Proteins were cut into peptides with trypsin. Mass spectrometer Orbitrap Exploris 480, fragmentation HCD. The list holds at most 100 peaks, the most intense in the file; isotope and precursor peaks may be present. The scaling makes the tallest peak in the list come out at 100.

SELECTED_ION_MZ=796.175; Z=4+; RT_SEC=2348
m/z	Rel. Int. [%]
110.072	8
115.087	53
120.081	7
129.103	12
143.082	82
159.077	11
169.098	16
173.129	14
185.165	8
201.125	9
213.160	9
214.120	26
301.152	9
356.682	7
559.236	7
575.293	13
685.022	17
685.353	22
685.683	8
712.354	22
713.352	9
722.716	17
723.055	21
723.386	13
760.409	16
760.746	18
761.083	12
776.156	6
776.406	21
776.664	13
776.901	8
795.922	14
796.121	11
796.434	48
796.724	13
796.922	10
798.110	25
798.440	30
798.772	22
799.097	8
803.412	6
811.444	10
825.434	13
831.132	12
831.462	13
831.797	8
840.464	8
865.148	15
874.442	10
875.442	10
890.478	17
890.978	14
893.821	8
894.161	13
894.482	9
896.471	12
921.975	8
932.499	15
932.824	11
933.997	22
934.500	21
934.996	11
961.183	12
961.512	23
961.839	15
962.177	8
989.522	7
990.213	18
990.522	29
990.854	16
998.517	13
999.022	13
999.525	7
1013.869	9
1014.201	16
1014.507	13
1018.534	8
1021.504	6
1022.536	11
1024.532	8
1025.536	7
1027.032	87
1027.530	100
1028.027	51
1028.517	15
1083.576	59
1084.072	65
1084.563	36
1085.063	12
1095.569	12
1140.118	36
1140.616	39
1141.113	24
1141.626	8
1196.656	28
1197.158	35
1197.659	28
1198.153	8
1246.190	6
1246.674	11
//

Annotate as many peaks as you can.
110.072: imm H, 115.087: a2, 143.082: b2, 159.077: int(AS), 173.129: int(TV-CO), 185.165: int(VL-CO), 201.125: int(TV), 213.160: int(VL), 214.120: b3, 301.152: b4, 356.682: y6++, 575.293: y5, 685.022: y20+++, 685.353: y20+++ 13C, 685.683: y20+++ 13C2, 712.354: y6, 713.352: y6 13C, 722.716: y21+++, 723.055: y21+++ 13C, 723.386: y21+++ 13C2, 760.409: y22+++, 760.746: y22+++ 13C, 761.083: y22+++ 13C2, 798.110: y23+++, 798.440: y23+++ 13C, 798.772: y23+++ 13C2, 811.444: y15++, 825.434: y7, 831.132: y24+++, 831.462: y24+++ 13C, 831.797: y24+++ 13C2, 890.478: y17++, 890.978: y17++ 13C, 893.821: y26+++, 894.161: y26+++ 13C, 896.471: y8, 921.975: b20-H2O++, 933.997: y18++, 934.500: y18++ 13C, 934.996: y18++ 13C2, 961.183: y28+++, 961.512: y28+++ 13C, 961.839: y28+++ 13C2, 962.177: y28+++ 13C3, 989.522: y19-H2O++, 998.517: y19++, 999.022: y19++ 13C, 999.525: y19++ 13C2, 1013.869: y30+++, 1014.201: y30+++ 13C, 1024.532: y9, 1025.536: y9 13C, 1027.032: y20++, 1027.530: y20++ 13C, 1028.027: y20++ 13C2, 1083.576: y21++, 1084.072: y21++ 13C, 1095.569: y10, 1140.118: y22++, 1140.616: y22++ 13C, 1141.113: y22++ 13C2, 1196.656: y23++, 1197.158: y23++ 13C, 1197.659: y23++ 13C2, 1198.153: y23++ 13C3, 1246.190: y24++

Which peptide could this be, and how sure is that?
{"AAASSDSTVLLLGESGTGKDILAQAIHNASQR": "90%"}

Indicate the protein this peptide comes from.
PAS domain S-box-containing protein (SAMN02745219_00672, A0A1M6CGG3, Desulfofundulus thermosubterraneus), residues 362 to 393.

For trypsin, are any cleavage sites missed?
1: after K19.

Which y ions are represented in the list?
y5, y6, y7, y8, y9, y10, y15, y17, y18, y19, y20, y21, y22, y23, y24, y26, y28 and y30.

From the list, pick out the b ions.
b2, b3 and b4.